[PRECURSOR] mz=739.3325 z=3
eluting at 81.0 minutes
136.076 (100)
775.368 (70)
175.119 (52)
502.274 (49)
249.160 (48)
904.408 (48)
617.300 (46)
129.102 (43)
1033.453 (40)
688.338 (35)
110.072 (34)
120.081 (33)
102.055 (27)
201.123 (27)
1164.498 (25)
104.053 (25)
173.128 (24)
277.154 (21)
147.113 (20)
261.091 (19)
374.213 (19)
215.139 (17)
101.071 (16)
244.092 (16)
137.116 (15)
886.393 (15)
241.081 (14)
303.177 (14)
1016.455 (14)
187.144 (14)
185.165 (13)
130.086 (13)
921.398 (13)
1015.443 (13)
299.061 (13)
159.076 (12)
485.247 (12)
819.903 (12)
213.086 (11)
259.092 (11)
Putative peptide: LYSSADQSSLMEESADQAQR
Assignment confidence: 99%
Alternatives: none
Modified residues: none
Monoisotopic mass: 2214.9699 Da
Matched intensity: 78%
Species: Homo sapiens
Order not shown by the fragments: L1-Y2, S3-L10
Marked peaks:
136.08,imm(Y)
775.37,y7
175.12,y1
502.27,y4
249.16,a2
904.41,y8
617.30,y5
1033.45,y9
688.34,y6
102.06,imm(E)
201.12,SL internal
1164.50,y10
104.05,imm(M)
173.13,SL-CO internal
277.15,b2
261.09,ME internal
374.21,y3
101.07,imm(Q)
244.09,DQ internal
886.39,y8-H2O
241.08,EE-H2O internal
303.18,y2
1016.46,y9-H2O M+1
921.40,b9-H2O
1015.44,y9-H2O
159.08,SA internal
485.25,y4-NH3
259.09,EE internal

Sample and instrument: The specimen is from Homo sapiens. Recorded for this sample: material: breast tumour tissue (FFPE) spiked with super-SILAC mix. These are HCD spectra.